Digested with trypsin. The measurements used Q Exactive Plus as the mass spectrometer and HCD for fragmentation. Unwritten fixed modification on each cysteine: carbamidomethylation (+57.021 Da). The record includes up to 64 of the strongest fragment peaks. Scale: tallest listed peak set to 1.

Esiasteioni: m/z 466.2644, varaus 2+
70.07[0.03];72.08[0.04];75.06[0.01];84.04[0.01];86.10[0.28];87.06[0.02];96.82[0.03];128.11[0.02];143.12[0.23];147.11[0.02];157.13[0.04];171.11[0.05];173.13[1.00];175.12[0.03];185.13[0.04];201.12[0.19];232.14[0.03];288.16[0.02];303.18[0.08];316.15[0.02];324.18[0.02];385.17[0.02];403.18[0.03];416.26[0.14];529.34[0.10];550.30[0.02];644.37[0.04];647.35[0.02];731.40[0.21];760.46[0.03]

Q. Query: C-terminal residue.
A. Residue: arginine (R).

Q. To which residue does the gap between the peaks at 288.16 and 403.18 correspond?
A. The residue matching the gap of 115.02 is aspartate (D), residue mass 115.03.

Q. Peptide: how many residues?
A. 9 residues.

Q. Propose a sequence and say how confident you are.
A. SISDIIAGR
Est. probability: 99%

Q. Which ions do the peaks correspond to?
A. imm L/I (86.10) | internal IA-CO (157.13) | a2 (173.13) | y1 (175.12) | internal IA (185.13) | b2 (201.12) | y2 (232.14) | b3 (288.16) | y3 (303.18) | internal ISD (316.15) | b4-H2O (385.17) | b4 (403.18) | y4 (416.26) | y5 (529.34) | y6 (644.37) | y7 (731.40)

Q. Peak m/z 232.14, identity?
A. At m/z 232.14: y2, corresponding to the last 2 residues (GR), charge 1+.